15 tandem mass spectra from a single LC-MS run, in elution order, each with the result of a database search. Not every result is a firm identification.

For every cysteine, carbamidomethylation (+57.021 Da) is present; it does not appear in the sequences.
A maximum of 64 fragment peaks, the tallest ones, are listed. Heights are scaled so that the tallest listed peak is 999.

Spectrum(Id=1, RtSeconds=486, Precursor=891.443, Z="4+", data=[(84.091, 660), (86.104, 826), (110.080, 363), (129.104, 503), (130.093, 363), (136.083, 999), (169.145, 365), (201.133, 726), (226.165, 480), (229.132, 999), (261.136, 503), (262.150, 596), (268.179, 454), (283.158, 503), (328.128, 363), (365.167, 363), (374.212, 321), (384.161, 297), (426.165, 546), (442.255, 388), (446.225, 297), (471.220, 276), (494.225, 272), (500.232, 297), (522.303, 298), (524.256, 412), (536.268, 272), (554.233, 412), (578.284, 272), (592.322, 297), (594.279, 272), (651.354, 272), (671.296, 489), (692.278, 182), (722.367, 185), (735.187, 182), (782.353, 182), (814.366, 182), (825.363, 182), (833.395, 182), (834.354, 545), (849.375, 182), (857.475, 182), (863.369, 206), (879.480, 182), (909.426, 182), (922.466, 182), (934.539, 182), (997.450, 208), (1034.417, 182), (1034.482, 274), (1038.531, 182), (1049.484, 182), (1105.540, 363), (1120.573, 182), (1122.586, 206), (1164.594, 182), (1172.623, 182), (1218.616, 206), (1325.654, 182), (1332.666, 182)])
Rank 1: EEPKQEPAPVVEEKPAVESGTIIASIYFDFDK (confidence 60%) or something unlisted (confidence 40%)
Measured neutral mass: 3561.743 Da
Peak annotations: {"b5-H2O": 594.279, "y5": 671.296, "y6": 834.354, "b8": 909.426, "y8": 1034.482, "b10": 1105.540, "b22-NH3 2+": 1164.594, "y10": 1218.616}

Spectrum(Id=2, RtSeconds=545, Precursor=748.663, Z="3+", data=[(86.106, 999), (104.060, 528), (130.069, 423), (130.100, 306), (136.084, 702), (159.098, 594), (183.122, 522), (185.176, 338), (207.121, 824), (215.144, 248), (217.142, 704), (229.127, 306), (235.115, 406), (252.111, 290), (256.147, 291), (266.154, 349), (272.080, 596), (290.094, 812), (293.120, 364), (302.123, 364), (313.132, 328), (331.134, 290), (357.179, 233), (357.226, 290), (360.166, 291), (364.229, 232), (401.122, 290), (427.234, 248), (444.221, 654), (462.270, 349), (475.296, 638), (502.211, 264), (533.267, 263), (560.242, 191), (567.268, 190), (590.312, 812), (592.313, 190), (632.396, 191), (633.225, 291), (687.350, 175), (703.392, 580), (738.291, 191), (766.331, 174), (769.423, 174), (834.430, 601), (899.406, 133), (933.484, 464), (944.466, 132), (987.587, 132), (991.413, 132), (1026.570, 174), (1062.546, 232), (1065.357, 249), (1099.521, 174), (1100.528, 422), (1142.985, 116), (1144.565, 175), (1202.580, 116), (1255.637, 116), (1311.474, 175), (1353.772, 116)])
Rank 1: AYECELDDWEVMIDTNIK (confidence 85%) or something unlisted (confidence 15%)
Modifications: only the fixed ones
Measured neutral mass: 2242.967 Da
Peak annotations: {"y5": 590.312, "y6": 703.392, "y7": 834.430, "y9": 1062.546, "b10": 1311.474}

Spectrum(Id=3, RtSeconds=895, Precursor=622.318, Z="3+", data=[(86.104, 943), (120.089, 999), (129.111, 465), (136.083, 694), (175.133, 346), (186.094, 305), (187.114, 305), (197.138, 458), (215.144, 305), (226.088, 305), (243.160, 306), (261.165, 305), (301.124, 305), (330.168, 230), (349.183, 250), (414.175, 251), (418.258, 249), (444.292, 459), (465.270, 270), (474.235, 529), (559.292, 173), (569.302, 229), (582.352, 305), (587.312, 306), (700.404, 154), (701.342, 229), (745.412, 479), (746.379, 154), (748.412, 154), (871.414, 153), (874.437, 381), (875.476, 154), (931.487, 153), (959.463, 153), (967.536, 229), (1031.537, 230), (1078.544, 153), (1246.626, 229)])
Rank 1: TDLAIQGDGFFIISPDR (confidence 90%)
Modifications: none
Protein match: Flagellar hook protein FlgE (flgE, P50610)
Measured neutral mass: 1863.932 Da
Peak annotations: {"b3": 330.168, "y4": 474.235, "y5-H2O": 569.302, "y5": 587.312, "y6": 700.404, "b9": 871.414}

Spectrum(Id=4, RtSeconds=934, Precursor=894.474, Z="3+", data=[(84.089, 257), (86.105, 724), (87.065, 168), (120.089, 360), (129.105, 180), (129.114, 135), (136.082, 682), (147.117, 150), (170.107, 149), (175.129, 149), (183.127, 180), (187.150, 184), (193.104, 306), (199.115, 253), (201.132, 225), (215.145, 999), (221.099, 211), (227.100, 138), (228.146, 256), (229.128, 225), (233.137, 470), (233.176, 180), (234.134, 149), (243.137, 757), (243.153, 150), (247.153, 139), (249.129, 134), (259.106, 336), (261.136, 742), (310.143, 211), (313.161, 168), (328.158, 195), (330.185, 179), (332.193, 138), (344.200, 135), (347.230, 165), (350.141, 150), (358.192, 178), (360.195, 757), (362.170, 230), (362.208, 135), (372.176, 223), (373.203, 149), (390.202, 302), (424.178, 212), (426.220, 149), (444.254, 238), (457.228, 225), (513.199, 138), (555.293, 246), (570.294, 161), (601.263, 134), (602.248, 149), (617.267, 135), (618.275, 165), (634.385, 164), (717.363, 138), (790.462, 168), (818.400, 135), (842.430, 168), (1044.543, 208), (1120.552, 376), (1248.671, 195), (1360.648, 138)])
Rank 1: IEFLTPYVVEEIKGDASGVSSLSIK (confidence 90%)
Modifications: none
Protein match: Thioredoxin reductase (trxB, P56431)
Measured neutral mass: 2680.400 Da
Peak annotations: {"b2": 243.137, "y3": 347.230, "a3": 362.208, "b3": 390.202, "y6": 634.385, "y8": 790.462, "y13": 1248.671}

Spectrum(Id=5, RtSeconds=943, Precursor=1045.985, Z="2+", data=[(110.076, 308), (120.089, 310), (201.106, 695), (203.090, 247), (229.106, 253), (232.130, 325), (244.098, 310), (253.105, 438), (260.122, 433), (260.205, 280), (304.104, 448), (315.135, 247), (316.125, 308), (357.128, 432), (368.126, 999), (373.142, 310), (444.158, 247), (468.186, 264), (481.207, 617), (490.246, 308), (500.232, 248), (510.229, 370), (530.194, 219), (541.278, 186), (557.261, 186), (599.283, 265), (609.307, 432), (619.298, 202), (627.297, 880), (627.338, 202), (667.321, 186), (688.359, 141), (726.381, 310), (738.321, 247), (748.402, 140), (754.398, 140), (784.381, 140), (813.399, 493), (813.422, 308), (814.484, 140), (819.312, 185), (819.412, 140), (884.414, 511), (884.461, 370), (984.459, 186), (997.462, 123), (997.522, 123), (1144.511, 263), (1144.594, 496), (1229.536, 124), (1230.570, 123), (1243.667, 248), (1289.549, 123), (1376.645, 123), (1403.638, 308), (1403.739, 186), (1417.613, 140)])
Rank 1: AMGDAELCVFLASVHDDLK (confidence 90%)
Modifications: only the fixed ones
Protein match: GTPase Era (era, P56059)
Measured neutral mass: 2089.955 Da
Peak annotations: {"b4-H2O": 357.128, "y4": 490.246, "y5-H2O": 609.307, "y6": 726.381, "y7": 813.399, "y8": 884.461, "y9": 997.522, "y10": 1144.594, "y11": 1243.667}

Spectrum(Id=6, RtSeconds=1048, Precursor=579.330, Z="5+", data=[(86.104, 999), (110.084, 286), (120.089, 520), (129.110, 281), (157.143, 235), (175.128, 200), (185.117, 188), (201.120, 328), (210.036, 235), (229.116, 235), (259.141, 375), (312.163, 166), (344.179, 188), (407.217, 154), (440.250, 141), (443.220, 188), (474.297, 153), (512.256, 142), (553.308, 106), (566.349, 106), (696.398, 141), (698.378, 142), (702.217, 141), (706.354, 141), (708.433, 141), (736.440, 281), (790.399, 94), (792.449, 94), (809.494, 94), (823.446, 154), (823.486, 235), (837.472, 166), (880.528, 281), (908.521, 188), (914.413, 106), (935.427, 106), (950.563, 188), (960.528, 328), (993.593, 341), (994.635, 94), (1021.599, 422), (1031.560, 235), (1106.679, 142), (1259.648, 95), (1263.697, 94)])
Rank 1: ALEEVRPILIESGLLPMAHSSILFTR (confidence 90%)
Modifications: none
Protein match: Polyribonucleotide nucleotidyltransferase (pnp, A0A1Q9J8P7)
Measured neutral mass: 2891.614 Da
Peak annotations: {"y2-NH3": 259.141, "b4": 443.220, "b6": 698.378, "y6": 736.440, "a8": 880.528, "b8": 908.521, "y8": 960.528, "b9": 1021.599, "y9": 1031.560, "y11": 1259.648}

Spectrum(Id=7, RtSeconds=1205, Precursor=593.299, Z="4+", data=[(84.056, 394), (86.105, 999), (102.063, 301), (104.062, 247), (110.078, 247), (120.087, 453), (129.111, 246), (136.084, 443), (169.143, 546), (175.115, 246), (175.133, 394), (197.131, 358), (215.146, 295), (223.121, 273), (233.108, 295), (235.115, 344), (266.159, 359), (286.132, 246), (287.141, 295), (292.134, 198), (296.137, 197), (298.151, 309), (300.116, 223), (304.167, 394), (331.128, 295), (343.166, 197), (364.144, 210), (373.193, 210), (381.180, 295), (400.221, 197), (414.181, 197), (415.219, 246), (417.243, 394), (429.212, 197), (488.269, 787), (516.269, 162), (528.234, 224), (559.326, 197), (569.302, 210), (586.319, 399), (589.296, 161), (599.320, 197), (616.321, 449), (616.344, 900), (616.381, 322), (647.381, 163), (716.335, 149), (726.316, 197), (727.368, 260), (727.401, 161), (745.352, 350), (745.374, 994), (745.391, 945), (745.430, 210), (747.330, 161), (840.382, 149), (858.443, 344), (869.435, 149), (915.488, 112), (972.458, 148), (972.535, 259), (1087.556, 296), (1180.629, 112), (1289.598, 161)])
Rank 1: YSMPVSFGVLTTDNIEQAIER (confidence 90%)
Modifications: none
Protein match: 6,7-dimethyl-8-ribityllumazine synthase (ribH, O24854)
Measured neutral mass: 2369.167 Da
Peak annotations: {"y2-NH3": 287.141, "y2": 304.167, "y6 2+": 373.193, "y3-NH3": 400.221, "y3": 417.243, "y5-NH3": 599.320, "y5": 616.344, "y6-H2O": 727.368, "y6": 745.391, "y8": 972.535, "y9": 1087.556}

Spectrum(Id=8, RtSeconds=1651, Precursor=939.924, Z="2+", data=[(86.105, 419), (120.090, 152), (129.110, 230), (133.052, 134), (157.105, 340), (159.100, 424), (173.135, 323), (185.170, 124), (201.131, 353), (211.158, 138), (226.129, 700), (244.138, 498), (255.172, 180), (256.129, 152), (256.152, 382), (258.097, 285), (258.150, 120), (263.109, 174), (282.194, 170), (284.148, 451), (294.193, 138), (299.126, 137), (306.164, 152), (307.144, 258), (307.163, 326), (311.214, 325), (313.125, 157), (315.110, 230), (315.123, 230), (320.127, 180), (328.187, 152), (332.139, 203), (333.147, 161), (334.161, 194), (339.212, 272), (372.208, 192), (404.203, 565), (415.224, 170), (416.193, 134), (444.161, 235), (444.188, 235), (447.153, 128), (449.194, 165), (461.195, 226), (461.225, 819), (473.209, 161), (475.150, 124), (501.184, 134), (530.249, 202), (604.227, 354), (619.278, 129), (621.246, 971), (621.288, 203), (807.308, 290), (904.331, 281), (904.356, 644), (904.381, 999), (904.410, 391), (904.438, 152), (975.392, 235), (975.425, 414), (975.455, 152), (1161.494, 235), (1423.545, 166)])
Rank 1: GVSLVDFWAPWCGPCK (confidence 90%)
Modifications: only the fixed ones
Protein match: Thioredoxin (trxA, A0A293UZF4)
Measured neutral mass: 1877.833 Da
Peak annotations: {"y2": 307.144, "int. CGP": 315.110, "int. LVD": 328.187, "y3": 404.203, "y4-NH3": 444.188, "y4": 461.225, "y5-NH3": 604.227, "y5": 621.246, "y7": 904.381, "b8": 904.438, "y8": 975.425, "y9": 1161.494}

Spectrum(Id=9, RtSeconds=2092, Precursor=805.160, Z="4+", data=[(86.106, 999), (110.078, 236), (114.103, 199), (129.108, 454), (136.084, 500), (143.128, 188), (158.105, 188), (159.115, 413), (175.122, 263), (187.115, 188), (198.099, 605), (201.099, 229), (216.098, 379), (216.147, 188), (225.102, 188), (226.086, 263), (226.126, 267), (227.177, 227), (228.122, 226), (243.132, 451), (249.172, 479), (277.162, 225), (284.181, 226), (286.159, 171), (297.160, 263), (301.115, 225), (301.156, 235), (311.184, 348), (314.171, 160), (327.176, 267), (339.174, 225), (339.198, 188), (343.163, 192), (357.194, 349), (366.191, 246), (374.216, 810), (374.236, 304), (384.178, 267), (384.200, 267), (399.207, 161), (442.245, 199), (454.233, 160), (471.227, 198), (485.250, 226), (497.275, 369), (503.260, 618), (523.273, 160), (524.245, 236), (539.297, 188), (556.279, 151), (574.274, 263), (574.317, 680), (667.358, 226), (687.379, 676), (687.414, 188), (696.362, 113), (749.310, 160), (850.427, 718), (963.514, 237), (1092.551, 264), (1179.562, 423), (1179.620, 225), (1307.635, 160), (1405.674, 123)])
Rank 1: SVNTLLGLANDINQNLDDKSEIYIAEAGAR (confidence 45%) or SVNTLLGIANDINQNLDDKSEIYIAEAGAR (confidence 45%)
I/L variants: identical fragment masses.
Measured neutral mass: 3216.611 Da
Peak annotations, taking the likeliest candidate: {"a2": 159.115, "y1": 175.122, "y5-H2O 2+": 243.132, "int. AND": 301.115, "b3": 301.156, "int. IAE": 314.171, "int. NDI": 343.163, "y4-NH3": 357.194, "y4": 374.216, "y5-H2O": 485.250, "b5-H2O": 497.275, "y5": 503.260, "y6-H2O": 556.279, "y7": 687.379, "y8": 850.427, "y9": 963.514, "y10": 1092.551, "y11": 1179.620, "y13-NH3": 1405.674}

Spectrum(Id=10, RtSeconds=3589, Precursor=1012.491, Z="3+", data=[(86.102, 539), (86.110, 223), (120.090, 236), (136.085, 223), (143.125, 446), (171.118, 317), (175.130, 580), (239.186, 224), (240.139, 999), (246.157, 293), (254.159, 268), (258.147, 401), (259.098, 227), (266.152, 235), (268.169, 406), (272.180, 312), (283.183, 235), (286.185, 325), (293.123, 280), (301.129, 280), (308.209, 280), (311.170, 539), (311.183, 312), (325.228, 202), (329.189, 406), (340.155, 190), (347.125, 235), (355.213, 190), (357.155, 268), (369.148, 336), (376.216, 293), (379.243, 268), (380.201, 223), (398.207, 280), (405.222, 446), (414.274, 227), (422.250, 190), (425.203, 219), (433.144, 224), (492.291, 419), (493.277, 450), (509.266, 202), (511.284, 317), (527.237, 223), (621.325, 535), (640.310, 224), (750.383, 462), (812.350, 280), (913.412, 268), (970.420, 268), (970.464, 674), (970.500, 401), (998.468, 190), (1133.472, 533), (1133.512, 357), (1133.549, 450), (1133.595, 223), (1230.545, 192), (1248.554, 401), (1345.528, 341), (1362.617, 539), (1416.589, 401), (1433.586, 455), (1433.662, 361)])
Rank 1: GLSAISLSTDTSALTAIANDYGYEEVFAR (confidence 45%) or GLSALSLSTDTSALTAIANDYGYEEVFAR (confidence 45%)
I/L variants: identical fragment masses.
Measured neutral mass: 3034.451 Da
Peak annotations, taking the likeliest candidate: {"b3-H2O": 240.139, "y2": 246.157, "b3": 258.147, "y5 2+": 311.170, "y4": 492.291, "b6-H2O": 511.284, "y5": 621.325, "y6": 750.383, "y8": 970.464, "y9": 1133.512, "b12": 1133.549, "y10-H2O": 1230.545, "y10": 1248.554, "y11": 1362.617, "y12-NH3": 1416.589, "y12": 1433.662}

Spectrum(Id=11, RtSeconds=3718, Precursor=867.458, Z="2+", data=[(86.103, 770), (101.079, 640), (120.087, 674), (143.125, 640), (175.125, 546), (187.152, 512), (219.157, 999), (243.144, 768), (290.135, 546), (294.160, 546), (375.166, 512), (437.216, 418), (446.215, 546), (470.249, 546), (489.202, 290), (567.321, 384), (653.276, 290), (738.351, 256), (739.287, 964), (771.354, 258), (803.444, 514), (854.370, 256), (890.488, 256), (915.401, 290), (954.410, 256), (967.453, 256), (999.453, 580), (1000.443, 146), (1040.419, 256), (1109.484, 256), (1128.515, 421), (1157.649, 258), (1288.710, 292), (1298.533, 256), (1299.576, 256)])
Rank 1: M(ox)NLAMQLLALEIAMR (confidence 90%)
Modifications: oxidation on M1
Protein match: Glutamine--fructose-6-phosphate aminotransferase [isomerizing] (glmS, Q9ZJ94)
Measured neutral mass: 1732.901 Da
Peak annotations: {"b3": 375.166, "b4": 446.215, "y7": 803.444, "y10": 1157.649, "y11": 1288.710}

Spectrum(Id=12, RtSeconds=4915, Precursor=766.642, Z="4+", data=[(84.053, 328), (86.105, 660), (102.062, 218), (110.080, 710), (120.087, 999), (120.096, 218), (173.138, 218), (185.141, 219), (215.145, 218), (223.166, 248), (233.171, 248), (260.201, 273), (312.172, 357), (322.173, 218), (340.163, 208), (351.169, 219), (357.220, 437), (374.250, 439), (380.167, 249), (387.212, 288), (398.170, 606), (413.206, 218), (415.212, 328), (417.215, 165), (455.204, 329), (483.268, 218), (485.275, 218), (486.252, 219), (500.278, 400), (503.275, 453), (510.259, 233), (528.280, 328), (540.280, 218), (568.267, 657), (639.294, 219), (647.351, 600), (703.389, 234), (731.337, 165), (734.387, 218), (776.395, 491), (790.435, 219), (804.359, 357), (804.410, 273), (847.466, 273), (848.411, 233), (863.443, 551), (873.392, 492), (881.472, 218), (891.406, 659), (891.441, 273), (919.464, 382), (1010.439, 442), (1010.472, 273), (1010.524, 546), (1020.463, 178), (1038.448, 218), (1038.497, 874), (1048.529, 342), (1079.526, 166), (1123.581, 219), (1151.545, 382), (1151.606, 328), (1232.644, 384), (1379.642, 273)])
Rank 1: ERELFESFLLDTTHLALEESSLENLK (confidence 90%)
Modifications: none
Protein match: Ribosomal protein L11 methyltransferase (prmA, Q9ZM65)
Measured neutral mass: 3062.539 Da
Peak annotations: {"y2": 260.201, "int. TTH": 340.163, "y3-NH3": 357.220, "y7-NH3 2+": 387.212, "b3-NH3": 398.170, "y4-H2O": 485.275, "y4-NH3": 486.252, "y4": 503.275, "b4-H2O": 510.259, "b4": 528.280, "y6": 703.389, "y25 4+": 734.387, "y7": 790.435, "b7": 891.406, "y16-H2O 2+": 891.441, "y8": 919.464, "b8-H2O": 1020.463, "b8": 1038.497, "y9": 1048.529, "y11": 1232.644}

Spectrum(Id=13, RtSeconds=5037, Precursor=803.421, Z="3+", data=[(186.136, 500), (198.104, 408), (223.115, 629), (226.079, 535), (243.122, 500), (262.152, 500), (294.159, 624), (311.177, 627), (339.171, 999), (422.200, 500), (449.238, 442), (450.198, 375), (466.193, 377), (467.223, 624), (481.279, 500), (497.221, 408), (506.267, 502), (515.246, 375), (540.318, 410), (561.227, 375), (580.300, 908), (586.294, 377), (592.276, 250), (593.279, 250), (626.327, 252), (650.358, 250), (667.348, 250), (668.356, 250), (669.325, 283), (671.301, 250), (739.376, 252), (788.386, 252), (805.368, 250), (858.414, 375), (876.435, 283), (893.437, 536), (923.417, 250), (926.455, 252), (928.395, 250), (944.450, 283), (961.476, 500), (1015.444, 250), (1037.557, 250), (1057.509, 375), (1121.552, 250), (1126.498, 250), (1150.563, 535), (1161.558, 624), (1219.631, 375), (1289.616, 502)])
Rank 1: (pyro)-QNIQLNQALIQSLENAQGLMAK (confidence 90%)
Modifications: cyclisation to pyroglutamate on the N-terminus
Protein match: Chaperone protein ClpB (clpB, P71404)
Measured neutral mass: 2407.241 Da
Peak annotations: {"b2": 226.079, "a3": 311.177, "b3": 339.171, "b4-NH3": 450.198, "b4": 467.223, "b5": 580.300, "b7-NH3": 805.368, "b8-NH3": 876.435, "b8": 893.437, "y9-NH3": 944.450, "y9": 961.476, "y10-NH3": 1057.509, "y12": 1289.616}

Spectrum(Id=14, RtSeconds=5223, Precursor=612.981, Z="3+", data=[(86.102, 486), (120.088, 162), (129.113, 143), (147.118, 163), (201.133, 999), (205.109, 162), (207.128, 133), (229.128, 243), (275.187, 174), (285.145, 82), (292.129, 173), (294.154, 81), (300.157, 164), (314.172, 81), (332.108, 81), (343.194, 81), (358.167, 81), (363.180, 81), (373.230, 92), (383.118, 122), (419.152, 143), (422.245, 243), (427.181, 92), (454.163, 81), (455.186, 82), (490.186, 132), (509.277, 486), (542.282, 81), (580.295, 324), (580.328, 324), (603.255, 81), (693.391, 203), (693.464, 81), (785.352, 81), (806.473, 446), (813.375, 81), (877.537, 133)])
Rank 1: DLASTDDIEALIASFGAK (confidence 90%)
Modifications: none
Protein match: Chemotaxis protein (HK440_01740, A0AAE7ASB1)
Measured neutral mass: 1835.921 Da
Peak annotations: {"int. SFG": 292.129, "b3": 300.157, "int. IEA": 314.172, "int. TDD": 332.108, "y4": 422.245, "y5": 509.277, "b6": 603.255, "y7": 693.391, "y8": 806.473, "b8-H2O": 813.375}

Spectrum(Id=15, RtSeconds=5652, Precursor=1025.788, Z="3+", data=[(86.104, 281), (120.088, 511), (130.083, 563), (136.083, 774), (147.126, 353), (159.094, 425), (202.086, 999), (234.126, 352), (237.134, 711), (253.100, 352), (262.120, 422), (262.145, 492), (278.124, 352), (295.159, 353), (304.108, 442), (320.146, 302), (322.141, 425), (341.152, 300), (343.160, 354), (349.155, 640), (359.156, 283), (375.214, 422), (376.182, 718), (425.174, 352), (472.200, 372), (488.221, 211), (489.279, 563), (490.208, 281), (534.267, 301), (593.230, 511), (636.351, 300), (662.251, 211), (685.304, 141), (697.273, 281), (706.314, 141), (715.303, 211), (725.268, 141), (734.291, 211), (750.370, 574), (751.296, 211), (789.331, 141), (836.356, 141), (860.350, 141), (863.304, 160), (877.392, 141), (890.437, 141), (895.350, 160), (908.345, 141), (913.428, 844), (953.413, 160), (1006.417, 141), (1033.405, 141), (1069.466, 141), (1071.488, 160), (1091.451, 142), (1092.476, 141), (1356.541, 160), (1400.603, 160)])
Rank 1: SNFFNSASDVWTYGVGMDALYNFINDK (confidence 60%) or something unlisted (confidence 40%)
Measured neutral mass: 3074.342 Da
Peak annotations: {"Imm-W": 159.094, "y2": 262.145, "int. TYG": 322.141, "int. IND": 343.160, "b3": 349.155, "y3-NH3": 359.156, "y3": 376.182, "b5-NH3": 593.230, "y6": 750.370, "b7-NH3": 751.296, "y7": 913.428, "b10": 1069.466}

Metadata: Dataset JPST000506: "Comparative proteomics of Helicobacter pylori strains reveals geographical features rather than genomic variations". Recorded for this sample: organism: Helicobacter pylori. Digestion was done with trypsin.